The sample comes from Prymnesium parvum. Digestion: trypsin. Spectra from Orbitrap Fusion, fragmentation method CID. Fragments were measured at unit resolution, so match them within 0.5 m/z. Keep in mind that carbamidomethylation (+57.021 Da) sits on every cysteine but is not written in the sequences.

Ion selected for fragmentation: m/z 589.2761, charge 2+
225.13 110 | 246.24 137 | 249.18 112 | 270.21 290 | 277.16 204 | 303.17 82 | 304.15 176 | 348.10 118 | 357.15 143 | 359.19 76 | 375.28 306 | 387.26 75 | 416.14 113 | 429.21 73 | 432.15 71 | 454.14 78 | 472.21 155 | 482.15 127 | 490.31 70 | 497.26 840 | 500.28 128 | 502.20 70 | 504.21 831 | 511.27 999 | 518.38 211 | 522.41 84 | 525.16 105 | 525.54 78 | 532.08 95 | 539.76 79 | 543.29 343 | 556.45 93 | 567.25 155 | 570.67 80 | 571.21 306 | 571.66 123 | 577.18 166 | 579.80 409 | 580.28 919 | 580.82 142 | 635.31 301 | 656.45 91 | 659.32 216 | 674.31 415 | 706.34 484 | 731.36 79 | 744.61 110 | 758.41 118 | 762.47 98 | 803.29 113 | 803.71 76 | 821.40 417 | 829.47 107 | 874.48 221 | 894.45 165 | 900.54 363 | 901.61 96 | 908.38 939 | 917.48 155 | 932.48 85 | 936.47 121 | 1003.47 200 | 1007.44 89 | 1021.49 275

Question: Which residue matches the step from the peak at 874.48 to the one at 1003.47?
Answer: Taking the difference yields 128.99, in agreement with glutamate (E), residue mass 129.04.

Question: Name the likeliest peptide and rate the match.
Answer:
1) GVLSDAMEAER - 0.99

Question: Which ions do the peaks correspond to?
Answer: 270.21 b3, 304.15 y2, 357.15 b4, 375.28 y3, 454.14 b5-18, 472.21 b5, 504.21 y4, 511.27 y9^2+, 543.29 b6, 580.28 parent-18^2+, 635.31 y5, 674.31 b7, 706.34 y6, 803.29 b8, 821.40 y7, 874.48 b9, 908.38 y8, 1003.47 b10, 1021.49 y9